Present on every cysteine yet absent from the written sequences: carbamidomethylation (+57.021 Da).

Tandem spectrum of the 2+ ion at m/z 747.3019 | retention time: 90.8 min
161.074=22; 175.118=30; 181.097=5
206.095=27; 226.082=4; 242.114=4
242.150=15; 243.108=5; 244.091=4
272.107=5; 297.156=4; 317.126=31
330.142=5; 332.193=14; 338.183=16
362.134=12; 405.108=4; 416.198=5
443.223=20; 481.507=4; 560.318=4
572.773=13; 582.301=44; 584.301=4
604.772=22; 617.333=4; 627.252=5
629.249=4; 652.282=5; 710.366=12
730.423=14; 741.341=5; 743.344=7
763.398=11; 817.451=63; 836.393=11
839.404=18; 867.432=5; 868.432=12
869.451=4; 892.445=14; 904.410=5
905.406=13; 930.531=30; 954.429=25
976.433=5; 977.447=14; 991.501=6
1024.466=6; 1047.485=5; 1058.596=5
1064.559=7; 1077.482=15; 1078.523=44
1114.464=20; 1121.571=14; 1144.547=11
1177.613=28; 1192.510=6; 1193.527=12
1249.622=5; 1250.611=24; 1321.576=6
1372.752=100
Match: ESYCDEQPFYR
Reliability: 99%
Modifications: only the fixed ones; Molecular formula: C65H88N16O23S; Calculated mass: 1492.5929 Da; Precursor error: -2.4 ppm; Share of listed intensity explained: 19%; Backbone bonds with an ion: 7 of 10; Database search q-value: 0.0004; Taxon: Pseudomonas aeruginosa
What each peak is: 582.301 y4 | 175.118 y1 | 954.429 y7 | 1114.464 y8 | 839.404 y6 | 338.183 y2 | 362.134 b3-18 | 710.366 y5

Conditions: Taxon: Pseudomonas aeruginosa PAO1. The sample: material: cells; medium: M9 minimal medium; time: 16 h (mid-log phase). Proteins were cut into peptides with trypsin. The measurements were made on Q Exactive.